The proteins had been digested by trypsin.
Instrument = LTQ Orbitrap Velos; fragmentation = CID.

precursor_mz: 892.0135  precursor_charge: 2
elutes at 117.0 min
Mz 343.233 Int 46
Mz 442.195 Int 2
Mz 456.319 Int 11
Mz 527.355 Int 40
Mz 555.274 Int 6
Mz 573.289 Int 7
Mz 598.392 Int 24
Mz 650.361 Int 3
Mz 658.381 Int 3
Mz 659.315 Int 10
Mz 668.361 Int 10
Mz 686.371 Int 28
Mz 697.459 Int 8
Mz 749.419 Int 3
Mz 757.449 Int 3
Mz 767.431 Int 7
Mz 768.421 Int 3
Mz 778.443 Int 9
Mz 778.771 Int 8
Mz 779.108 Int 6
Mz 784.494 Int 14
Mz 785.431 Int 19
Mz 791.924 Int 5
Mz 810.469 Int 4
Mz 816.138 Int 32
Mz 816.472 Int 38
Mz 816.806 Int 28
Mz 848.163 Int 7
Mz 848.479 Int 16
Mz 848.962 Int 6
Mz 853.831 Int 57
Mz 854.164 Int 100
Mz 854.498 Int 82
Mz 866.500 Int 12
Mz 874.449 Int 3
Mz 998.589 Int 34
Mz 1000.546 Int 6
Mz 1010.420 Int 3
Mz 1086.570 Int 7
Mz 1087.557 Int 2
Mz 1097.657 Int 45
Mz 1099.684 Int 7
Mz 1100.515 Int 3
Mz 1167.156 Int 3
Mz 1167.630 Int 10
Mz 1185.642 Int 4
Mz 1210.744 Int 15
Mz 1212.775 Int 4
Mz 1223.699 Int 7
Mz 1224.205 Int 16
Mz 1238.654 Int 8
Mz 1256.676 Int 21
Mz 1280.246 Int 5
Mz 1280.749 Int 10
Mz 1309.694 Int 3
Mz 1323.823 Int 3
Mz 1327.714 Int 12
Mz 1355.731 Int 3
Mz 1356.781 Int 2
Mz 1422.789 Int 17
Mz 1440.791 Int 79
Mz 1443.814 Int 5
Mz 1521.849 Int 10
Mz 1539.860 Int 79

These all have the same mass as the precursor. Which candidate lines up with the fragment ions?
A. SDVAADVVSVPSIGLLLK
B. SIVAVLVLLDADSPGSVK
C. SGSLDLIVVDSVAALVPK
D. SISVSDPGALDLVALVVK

Candidate C. Matching b and y ions: 0 for A, 0 for B, 19 for C and 0 for D.

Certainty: secure
Labelled peaks:
343.233 → y3
456.319 → y4
527.355 → y5
598.392 → y6
697.459 → y7
784.494 → y8
998.589 → y10
1097.657 → y11
1210.744 → y12
1323.823 → y13
573.289 → b6
686.371 → b7
785.431 → b8
1086.570 → b11
1185.642 → b12
1256.676 → b13
1327.714 → b14
1440.791 → b15
1539.860 → b16
442.195 → b5-18
555.274 → b6-18
668.361 → b7-18
767.431 → b8-18
866.500 → b9-18
1167.630 → b12-18
1238.654 → b13-18
1309.694 → b14-18
1422.789 → b15-18
1521.849 → b16-18
658.381 → a7
757.449 → a8